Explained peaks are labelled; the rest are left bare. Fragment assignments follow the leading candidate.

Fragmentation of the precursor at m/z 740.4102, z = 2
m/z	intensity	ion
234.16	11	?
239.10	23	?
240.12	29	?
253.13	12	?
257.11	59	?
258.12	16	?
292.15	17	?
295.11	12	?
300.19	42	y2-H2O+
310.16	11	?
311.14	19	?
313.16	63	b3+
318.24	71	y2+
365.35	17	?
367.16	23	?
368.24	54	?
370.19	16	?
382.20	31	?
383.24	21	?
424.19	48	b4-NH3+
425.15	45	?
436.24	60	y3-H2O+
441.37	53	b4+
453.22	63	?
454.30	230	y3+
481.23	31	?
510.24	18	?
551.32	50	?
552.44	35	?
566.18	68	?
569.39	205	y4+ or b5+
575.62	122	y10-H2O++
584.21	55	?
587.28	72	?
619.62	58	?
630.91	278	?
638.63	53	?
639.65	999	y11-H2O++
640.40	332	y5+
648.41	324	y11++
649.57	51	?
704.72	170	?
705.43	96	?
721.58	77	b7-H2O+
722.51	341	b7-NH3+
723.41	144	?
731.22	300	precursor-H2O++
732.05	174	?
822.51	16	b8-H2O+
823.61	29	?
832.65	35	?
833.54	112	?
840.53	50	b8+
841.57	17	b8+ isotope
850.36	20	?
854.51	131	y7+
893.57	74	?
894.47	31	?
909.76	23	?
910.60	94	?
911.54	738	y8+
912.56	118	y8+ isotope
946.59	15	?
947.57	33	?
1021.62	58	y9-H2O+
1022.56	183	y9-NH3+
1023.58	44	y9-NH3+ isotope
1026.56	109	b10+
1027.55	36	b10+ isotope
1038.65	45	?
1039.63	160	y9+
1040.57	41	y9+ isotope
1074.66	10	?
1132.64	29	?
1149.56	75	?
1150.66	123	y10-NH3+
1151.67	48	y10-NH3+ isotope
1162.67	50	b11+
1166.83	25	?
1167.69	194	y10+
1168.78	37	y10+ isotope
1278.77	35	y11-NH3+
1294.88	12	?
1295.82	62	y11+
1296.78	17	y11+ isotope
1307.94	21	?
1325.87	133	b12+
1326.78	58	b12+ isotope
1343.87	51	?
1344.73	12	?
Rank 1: ALQQQGLTADK(+8)YK(+8)
Reliability: secure, 99%
Calculated monoisotopic mass: 1478.8064 Da
Organism: Staphylococcus aureus
Order taken from the database: A1-L2, L7-T8, A9-D10

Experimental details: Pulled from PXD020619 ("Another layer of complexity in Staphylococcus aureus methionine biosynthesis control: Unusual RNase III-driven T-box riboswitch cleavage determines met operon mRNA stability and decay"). Organism of origin: Staphylococcus aureus subsp. aureus str. Newman. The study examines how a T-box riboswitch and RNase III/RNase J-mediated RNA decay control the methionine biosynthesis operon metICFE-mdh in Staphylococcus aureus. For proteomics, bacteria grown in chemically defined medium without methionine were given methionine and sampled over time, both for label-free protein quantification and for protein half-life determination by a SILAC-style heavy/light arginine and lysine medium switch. Recorded for this sample: strain: Newman; material: cells; medium: chemically defined medium without methionine; treatment: methionine addition after methionine deprivation; dose: 10 mM methionine. Digest: trypsin. Fragments were measured at unit resolution, so match them within 0.5 m/z.